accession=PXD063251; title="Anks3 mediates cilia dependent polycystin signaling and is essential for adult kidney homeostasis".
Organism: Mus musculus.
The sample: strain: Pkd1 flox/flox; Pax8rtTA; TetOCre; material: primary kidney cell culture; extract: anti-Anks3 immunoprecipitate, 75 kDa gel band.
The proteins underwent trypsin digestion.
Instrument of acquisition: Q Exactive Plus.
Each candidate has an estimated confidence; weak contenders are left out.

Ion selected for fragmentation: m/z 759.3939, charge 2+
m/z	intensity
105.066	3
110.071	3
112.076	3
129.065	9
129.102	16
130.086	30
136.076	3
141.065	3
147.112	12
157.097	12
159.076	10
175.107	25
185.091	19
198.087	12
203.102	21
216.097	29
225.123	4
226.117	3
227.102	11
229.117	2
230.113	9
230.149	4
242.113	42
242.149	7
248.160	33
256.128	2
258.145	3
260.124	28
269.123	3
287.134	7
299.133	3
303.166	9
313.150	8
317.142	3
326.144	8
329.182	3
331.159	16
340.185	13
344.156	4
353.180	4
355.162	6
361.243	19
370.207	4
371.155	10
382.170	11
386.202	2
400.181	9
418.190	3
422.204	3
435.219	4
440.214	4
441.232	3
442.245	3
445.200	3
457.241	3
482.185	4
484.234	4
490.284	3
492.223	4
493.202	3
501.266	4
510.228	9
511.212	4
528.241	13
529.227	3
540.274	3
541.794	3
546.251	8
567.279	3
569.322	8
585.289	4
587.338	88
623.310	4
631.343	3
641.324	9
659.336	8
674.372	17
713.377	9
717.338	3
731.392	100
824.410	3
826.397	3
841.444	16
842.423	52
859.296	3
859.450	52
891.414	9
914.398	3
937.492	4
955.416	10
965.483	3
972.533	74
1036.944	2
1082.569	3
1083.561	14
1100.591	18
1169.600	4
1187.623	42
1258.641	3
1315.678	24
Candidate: TTGASQLQGSPEITK (high)
Modified residues: none
Calculated mass: 1516.7733 Da
Intensity explained: 85%
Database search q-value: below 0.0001
Species: Mus musculus
Measured neutral mass: 1516.773 Da
Fragment assignments:
y_1 147.112
y_2 248.160
y_3 361.243
y_4 490.284
y_5 587.338
y_6 674.372
y_7 731.392
y_8 859.450
y_9 972.533
y_10 1100.591
y_11 1187.623
y_13 1315.678
b_2 203.102
b_3 260.124
b_4 331.159
b_5 418.190
b_6 546.251
b_7 659.336
y_1-H2O 129.102
y_1-NH3 130.086
y_2-H2O 230.149
y_5-H2O 569.322
y_7-H2O 713.377
y_8-H2O 841.444
y_8-NH3 842.423
y_10-H2O 1082.569
y_10-NH3 1083.561
y_10-H2O²⁺ 541.794
y_11-H2O 1169.600
b_2-H2O 185.091
b_3-H2O 242.113
b_4-H2O 313.150
b_5-H2O 400.181
b_6-H2O 528.241
b_6-NH3 529.227
b_7-H2O 641.324
b_9-H2O 826.397
a_2 175.107
a_4 303.166
a_7 631.343
int. GA 129.065
int. TG-H2O 141.065
int. TG 159.076
int. SQ-H2O 198.087
int. SQ 216.097
int. PE 227.102
int. TGA 230.113
int. QL 242.149
int. ASQ-H2O 269.123
int. ASQ 287.134
int. TGAS 317.142
int. SQL 329.182
int. PEI 340.185
int. GASQ 344.156
int. QLQ 370.207
int. GSPE 371.155
int. LQGS 386.202
int. PEIT 441.232
int. SQLQ 457.241